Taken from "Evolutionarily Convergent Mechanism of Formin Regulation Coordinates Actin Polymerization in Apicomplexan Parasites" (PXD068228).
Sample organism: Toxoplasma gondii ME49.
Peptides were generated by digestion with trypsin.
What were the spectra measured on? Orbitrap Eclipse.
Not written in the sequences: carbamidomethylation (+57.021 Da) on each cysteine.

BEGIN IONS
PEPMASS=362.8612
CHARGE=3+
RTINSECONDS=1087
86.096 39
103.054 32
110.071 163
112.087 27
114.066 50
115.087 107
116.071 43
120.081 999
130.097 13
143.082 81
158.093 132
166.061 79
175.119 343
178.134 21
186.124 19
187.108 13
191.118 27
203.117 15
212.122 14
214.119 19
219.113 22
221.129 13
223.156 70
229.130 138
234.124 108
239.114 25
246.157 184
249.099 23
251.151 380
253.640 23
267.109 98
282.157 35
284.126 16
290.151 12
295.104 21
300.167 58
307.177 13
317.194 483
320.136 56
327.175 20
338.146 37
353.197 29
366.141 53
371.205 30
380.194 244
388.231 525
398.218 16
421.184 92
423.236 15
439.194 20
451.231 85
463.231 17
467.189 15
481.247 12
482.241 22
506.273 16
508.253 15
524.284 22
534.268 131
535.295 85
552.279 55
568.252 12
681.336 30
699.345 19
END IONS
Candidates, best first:
1. LHEATFAAAR [very strong]
Modified residues: none
Elemental formula: C48H75N15O14
Calculated mass: 1085.5618 Da
Error: -0.0 ppm
Explained intensity: 85%
Bond coverage: 8 of 9
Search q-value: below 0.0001
Neutral mass: 1085.562 Da
Matched peaks:
imm. F	120.081
y4	388.231
y3	317.194
b2	251.151
y1	175.119
b3	380.194
y2	246.157
imm. H	110.071
y2-17	229.130
y1-17	158.093
b5-18	534.268
AA-28 internal	115.087
HE internal	267.109
b4	451.231
y5	535.295
AA internal	143.082
a2	223.156
y3-17	300.167
HEA-18 internal	320.136
b5	552.279
imm. L/I	86.096
HEA internal	338.146
y4-17	371.205
b6-18	681.336
FA-28 internal	191.118
imm. R-17	112.087
HE-28 internal	239.114
HE-18 internal	249.099
a5	524.284
FA internal	219.113
HEAT internal	439.194
AAA internal	214.119
b6	699.345
a4	423.236
FAA internal	290.151